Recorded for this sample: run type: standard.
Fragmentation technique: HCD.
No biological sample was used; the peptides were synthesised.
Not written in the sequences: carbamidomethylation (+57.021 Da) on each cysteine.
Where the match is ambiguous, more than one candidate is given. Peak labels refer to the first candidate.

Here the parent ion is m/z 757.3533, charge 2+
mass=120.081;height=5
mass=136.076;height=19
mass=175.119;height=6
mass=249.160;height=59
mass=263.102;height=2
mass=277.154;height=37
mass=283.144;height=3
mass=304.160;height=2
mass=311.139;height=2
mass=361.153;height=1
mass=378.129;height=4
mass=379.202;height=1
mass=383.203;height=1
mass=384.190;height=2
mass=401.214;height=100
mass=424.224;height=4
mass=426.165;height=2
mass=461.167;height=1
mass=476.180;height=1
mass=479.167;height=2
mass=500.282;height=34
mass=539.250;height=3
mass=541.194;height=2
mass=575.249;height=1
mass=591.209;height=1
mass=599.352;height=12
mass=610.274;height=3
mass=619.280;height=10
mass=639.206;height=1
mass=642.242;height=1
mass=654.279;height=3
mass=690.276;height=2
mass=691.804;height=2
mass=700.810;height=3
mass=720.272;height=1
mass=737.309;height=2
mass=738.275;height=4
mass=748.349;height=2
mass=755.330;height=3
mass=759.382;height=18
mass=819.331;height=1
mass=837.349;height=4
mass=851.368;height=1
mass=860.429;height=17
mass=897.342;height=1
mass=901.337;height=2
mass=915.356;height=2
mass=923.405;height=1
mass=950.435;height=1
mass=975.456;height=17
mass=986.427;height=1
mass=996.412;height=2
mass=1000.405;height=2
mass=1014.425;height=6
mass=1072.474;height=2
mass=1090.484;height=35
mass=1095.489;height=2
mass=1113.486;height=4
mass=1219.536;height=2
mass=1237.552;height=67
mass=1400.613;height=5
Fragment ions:
175.12,y1
304.16,y2
401.21,y3
500.28,y4
599.35,y5
759.38,y6
860.43,y7
975.46,y8
1090.48,y9
1237.55,y10
619.28,y10++
1400.61,y11
700.81,y11++
277.15,b2
424.22,b3
539.25,b4
654.28,b5
755.33,b6
915.36,b7
1014.43,b8
1113.49,b9
383.20,y3-H2O
384.19,y3-NH3
1072.47,y9-H2O
1219.54,y10-H2O
610.27,y10-H2O++
691.80,y11-H2O++
737.31,b6-H2O
897.34,b7-H2O
996.41,b8-H2O
1095.49,b9-H2O
249.16,a2
986.43,a8
748.35,precursor-H2O++
263.10,int. FD
283.14,int. YF-CO
311.14,int. YF
361.15,int. TCV
378.13,int. FDD
426.17,int. YFD
476.18,int. DTCV
541.19,int. YFDD
120.08,Imm-F
136.08,Imm-Y
Suggested sequence: LYFDDTCVVPER - firm, 99%
Mods: only the fixed ones | Monoisotopic mass: 1512.6919 Da | Mass error: +0.1 ppm | Share of listed intensity explained: 95% | Observed mass: 1512.692 Da | Residues whose order the peaks leave open: none